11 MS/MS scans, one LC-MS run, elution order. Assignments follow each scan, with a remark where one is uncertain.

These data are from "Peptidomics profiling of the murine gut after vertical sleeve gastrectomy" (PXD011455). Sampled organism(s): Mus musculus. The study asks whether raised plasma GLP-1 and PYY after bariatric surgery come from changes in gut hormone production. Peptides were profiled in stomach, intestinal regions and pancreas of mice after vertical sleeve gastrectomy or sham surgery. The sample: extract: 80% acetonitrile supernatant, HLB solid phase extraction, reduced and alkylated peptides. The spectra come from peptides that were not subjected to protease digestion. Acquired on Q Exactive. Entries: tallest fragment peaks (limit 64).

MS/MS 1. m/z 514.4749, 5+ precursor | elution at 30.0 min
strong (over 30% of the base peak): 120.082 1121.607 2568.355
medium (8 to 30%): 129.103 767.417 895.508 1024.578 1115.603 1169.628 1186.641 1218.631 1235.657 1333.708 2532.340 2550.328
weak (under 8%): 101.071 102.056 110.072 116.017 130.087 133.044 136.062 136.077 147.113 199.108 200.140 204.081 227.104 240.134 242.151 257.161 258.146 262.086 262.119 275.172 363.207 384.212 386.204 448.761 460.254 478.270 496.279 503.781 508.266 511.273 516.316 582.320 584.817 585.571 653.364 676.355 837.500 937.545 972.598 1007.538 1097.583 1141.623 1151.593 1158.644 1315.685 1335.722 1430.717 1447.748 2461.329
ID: no reliable match
Precursor neutral mass: 2567.338 Da

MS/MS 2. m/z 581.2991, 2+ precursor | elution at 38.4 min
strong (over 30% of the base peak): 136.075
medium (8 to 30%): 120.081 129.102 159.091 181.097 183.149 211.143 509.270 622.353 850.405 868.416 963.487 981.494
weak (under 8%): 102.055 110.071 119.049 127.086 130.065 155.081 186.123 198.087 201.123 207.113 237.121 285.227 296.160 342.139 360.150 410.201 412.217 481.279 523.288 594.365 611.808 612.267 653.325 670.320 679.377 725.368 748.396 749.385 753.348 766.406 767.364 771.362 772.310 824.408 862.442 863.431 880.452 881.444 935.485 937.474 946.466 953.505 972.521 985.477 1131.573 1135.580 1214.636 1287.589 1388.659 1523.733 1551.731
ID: LPPTNVGSNTY-(amid)
Certainty: 0.98
Could also be: none found
Mods: amidation on the C-terminus; Intensity explained: 56%; Species: Mus musculus; Precursor neutral mass: 1160.584 Da
Peak assignments:
m/z 136.08: immonium Y
m/z 181.10: y1
m/z 183.15: a2
m/z 211.14: b2
m/z 296.16: internal PPT
m/z 360.15: internal GSNT
m/z 410.20: internal PPTN
m/z 412.22: internal PTNV
m/z 509.27: internal PPTNV
m/z 523.29: b5
m/z 622.35: b6
m/z 679.38: b7
m/z 748.40: b8-H2O
m/z 749.39: b8-NH3
m/z 753.35: y7
m/z 766.41: b8
m/z 862.44: b9-H2O
m/z 863.43: b9-NH3
m/z 880.45: b9
m/z 953.51: a10
m/z 963.49: b10-H2O
m/z 981.49: b10

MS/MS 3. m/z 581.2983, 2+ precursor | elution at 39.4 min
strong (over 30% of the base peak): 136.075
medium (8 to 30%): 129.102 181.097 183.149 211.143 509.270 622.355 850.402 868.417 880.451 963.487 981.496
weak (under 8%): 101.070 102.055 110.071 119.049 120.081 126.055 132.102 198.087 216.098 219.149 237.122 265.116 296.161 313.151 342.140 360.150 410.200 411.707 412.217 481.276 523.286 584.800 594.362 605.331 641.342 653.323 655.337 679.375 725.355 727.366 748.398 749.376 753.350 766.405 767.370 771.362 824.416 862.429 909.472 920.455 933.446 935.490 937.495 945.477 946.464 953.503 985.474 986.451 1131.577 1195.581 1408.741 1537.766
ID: LPPTNVGSNTY-(amid)
Certainty: 0.98
Could also be: none found
Mods: amidation on the C-terminus; Intensity explained: 67%; Species: Mus musculus; Precursor neutral mass: 1160.582 Da
Peak assignments:
m/z 136.08: immonium Y
m/z 181.10: y1
m/z 183.15: a2
m/z 198.09: internal TN-H2O
m/z 211.14: b2
m/z 216.10: internal TN
m/z 296.16: internal PPT
m/z 313.15: internal PTN
m/z 360.15: internal GSNT
m/z 410.20: internal PPTN
m/z 412.22: internal PTNV
m/z 509.27: internal PPTNV
m/z 523.29: b5
m/z 594.36: a6
m/z 605.33: b6-NH3
m/z 622.36: b6
m/z 679.38: b7
m/z 748.40: b8-H2O
m/z 749.38: b8-NH3
m/z 753.35: y7
m/z 766.41: b8
m/z 880.45: b9
m/z 933.45: y9-H2O
m/z 953.50: a10
m/z 963.49: b10-H2O
m/z 981.50: b10

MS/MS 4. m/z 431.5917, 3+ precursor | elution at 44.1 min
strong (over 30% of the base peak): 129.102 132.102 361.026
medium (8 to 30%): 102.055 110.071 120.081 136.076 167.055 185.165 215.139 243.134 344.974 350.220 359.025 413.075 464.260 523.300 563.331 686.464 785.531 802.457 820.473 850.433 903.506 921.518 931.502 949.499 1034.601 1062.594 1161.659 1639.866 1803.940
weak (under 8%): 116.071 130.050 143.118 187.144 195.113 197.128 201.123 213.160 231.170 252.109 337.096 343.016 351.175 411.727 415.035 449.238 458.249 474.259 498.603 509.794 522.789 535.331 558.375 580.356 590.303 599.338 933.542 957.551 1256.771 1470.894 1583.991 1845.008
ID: LVHNVKELEVL
Certainty: 0.99
Could also be: none found
Mods: none; Intensity explained: 33%; Species: Mus musculus; Precursor neutral mass: 1291.753 Da
Peak assignments:
m/z 102.06: immonium E
m/z 110.07: immonium H
m/z 132.10: y1
m/z 185.17: a2
m/z 213.16: b2
m/z 231.17: y2
m/z 350.22: b3
m/z 351.18: internal VHN
m/z 464.26: b4
m/z 522.79: b9-H2O(2+)
m/z 535.33: a5
m/z 563.33: b5
m/z 802.46: b7-H2O
m/z 820.47: b7
m/z 933.54: b8
m/z 1034.60: a9
m/z 1062.59: b9
m/z 1161.66: b10

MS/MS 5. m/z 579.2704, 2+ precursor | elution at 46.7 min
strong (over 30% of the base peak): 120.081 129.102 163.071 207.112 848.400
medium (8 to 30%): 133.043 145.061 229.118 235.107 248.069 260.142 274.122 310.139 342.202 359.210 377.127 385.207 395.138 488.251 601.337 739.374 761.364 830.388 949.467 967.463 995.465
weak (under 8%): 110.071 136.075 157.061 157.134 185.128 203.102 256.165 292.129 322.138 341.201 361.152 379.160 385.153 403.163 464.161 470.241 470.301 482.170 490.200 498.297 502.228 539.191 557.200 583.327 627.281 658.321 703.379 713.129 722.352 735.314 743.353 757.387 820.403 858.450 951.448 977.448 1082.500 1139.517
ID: MKVELC(cam)SFSG
Certainty: 0.98
Could also be: none found
Mods: carbamidomethylation on C6; Intensity explained: 77%; Species: Mus musculus; Precursor neutral mass: 1156.526 Da
Peak assignments:
m/z 120.08: immonium F
m/z 133.04: immonium C(cam)
m/z 145.06: y2-H2O
m/z 163.07: y2
m/z 207.11: internal SF-CO
m/z 229.12: internal VE
m/z 235.11: internal SF
m/z 248.07: internal C(cam)S
m/z 260.14: b2
m/z 274.12: internal LC(cam)
m/z 292.13: y3-H2O
m/z 310.14: y3
m/z 322.14: internal SFS
m/z 341.20: b3-H2O
m/z 342.20: internal VEL
m/z 359.21: b3
m/z 361.15: internal LC(cam)S
m/z 377.13: internal C(cam)SF-H2O
m/z 379.16: y4-H2O
m/z 385.15: internal ELC(cam)-H2O
m/z 395.14: internal C(cam)SF
m/z 403.16: internal ELC(cam)
m/z 470.24: b4-H2O
m/z 482.17: internal C(cam)SFS
m/z 488.25: b4
m/z 502.23: internal VELC(cam)
m/z 539.19: y5-H2O
m/z 557.20: y5
m/z 583.33: b5-H2O
m/z 601.34: b5
m/z 743.35: b6-H2O
m/z 761.36: b6
m/z 820.40: a7
m/z 830.39: b7-H2O
m/z 848.40: b7
m/z 977.45: b8-H2O
m/z 995.47: b8
m/z 1082.50: b9

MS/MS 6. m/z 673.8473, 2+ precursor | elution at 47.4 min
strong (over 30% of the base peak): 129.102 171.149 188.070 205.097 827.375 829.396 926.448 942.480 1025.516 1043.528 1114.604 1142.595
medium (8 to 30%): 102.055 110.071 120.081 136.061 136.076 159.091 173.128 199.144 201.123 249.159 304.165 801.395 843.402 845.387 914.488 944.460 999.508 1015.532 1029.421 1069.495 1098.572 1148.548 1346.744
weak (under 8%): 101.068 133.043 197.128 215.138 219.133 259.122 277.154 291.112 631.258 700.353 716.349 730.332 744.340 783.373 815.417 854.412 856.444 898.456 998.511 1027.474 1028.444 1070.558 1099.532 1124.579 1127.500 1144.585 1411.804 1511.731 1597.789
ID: VVGQRC(cam)EITVW
Certainty: 0.98
Could also be: none found
Mods: carbamidomethylation on C6; Intensity explained: 55%; Species: Mus musculus; Precursor neutral mass: 1345.680 Da
Peak assignments:
m/z 102.06: immonium E
m/z 133.04: immonium C(cam)
m/z 159.09: immonium W
m/z 171.15: a2
m/z 173.13: internal TV-CO
m/z 197.13: internal IT-H2O
m/z 199.14: b2
m/z 201.12: internal TV
m/z 205.10: y1
m/z 215.14: internal IT
m/z 304.17: y2
m/z 700.35: b6
m/z 829.40: b7
m/z 914.49: a8
m/z 942.48: b8
m/z 1015.53: a9
m/z 1025.52: b9-H2O
m/z 1043.53: b9
m/z 1114.60: a10
m/z 1124.58: b10-H2O
m/z 1142.60: b10
m/z 1148.55: y9

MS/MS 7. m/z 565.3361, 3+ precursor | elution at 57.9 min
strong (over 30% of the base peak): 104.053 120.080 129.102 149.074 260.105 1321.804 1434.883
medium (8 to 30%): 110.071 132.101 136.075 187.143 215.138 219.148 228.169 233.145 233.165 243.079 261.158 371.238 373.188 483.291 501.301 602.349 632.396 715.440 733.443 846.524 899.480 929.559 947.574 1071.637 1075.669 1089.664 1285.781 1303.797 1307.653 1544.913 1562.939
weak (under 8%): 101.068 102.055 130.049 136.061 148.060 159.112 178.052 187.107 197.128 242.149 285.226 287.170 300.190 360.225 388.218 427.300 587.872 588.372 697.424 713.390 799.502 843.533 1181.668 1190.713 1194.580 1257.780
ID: MQIFVKTLTGKTITL
Certainty: 0.99
Could also be: none found
Mods: none; Intensity explained: 55%; Precursor neutral mass: 1692.986 Da
Peak assignments:
m/z 104.05: immonium M
m/z 120.08: immonium F
m/z 132.10: y1
m/z 215.14: y2-H2O
m/z 228.17: internal VK
m/z 233.17: internal IF-CO
m/z 242.15: internal QI
m/z 243.08: b2-NH3
m/z 260.11: b2
m/z 261.16: internal IF
m/z 287.17: internal TGK
m/z 360.23: internal IFV
m/z 373.19: b3
m/z 388.22: internal TGKT
m/z 587.87: y11(2+)
m/z 588.37: y11(2+) 13C
m/z 632.40: y6
m/z 733.44: y7
m/z 846.52: y8
m/z 929.56: y9-H2O
m/z 947.57: y9
m/z 1075.67: y10
m/z 1303.80: y12-H2O
m/z 1321.80: y12
m/z 1434.88: y13
m/z 1562.94: y14

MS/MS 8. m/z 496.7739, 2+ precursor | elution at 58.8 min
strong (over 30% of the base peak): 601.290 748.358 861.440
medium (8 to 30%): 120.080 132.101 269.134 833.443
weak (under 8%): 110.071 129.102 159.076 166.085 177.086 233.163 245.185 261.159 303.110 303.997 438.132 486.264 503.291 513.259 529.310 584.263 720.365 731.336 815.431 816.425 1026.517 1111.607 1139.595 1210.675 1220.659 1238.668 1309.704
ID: RESLDFLL
Certainty: 0.95
Could also be: none found
Mods: none; Intensity explained: 85%; Species: Mus musculus; Precursor neutral mass: 991.533 Da
Peak assignments:
m/z 120.08: immonium F
m/z 132.10: y1
m/z 233.16: internal FL-CO
m/z 245.19: y2
m/z 261.16: internal FL
m/z 486.26: b4
m/z 584.26: b5-NH3
m/z 601.29: b5
m/z 720.37: a6
m/z 731.34: b6-NH3
m/z 748.36: b6
m/z 833.44: a7
m/z 861.44: b7

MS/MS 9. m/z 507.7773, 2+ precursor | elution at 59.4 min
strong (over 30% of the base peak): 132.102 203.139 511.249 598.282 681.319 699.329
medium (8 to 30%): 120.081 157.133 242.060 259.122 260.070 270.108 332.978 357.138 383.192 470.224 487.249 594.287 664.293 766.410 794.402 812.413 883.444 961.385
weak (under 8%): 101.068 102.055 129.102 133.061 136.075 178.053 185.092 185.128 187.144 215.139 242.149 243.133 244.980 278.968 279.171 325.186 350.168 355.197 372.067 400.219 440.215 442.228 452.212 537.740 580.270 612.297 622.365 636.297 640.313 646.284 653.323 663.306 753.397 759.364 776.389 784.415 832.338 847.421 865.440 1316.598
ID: SPGDLQTLAL
Certainty: 0.99
Could also be: none found
Mods: none; Intensity explained: 65%; Species: Mus musculus; Precursor neutral mass: 1013.540 Da
Peak assignments:
m/z 132.10: y1
m/z 185.09: b2
m/z 185.13: y2-H2O
m/z 187.14: internal TL-CO
m/z 203.14: y2
m/z 215.14: internal TL
m/z 242.15: internal LQ
m/z 270.11: internal PGD
m/z 357.14: b4
m/z 383.19: internal PGDL
m/z 442.23: a5
m/z 452.21: b5-H2O
m/z 470.22: b5
m/z 511.25: internal PGDLQ
m/z 580.27: b6-H2O
m/z 598.28: b6
m/z 612.30: internal PGDLQT
m/z 681.32: b7-H2O
m/z 699.33: b7
m/z 784.42: a8
m/z 794.40: b8-H2O
m/z 812.41: b8
m/z 865.44: b9-H2O
m/z 883.44: b9

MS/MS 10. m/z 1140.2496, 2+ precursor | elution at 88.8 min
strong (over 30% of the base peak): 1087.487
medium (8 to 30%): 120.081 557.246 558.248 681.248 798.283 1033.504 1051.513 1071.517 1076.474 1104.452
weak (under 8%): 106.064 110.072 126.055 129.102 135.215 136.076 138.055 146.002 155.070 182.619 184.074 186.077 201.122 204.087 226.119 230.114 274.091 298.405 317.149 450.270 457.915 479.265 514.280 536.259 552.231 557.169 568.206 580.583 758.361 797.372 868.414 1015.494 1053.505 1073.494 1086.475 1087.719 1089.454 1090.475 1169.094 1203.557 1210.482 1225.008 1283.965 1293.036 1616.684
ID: none found
Precursor neutral mass: 2278.485 Da

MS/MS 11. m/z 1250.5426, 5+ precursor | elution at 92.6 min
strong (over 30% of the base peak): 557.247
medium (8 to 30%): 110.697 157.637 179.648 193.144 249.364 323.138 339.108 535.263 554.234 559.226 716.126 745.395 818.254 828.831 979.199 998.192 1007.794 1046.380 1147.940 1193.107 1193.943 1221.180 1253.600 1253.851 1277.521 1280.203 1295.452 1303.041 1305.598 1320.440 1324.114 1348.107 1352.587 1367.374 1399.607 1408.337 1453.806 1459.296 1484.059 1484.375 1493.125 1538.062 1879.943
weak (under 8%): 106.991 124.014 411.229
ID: unknown
Precursor neutral mass: 6247.677 Da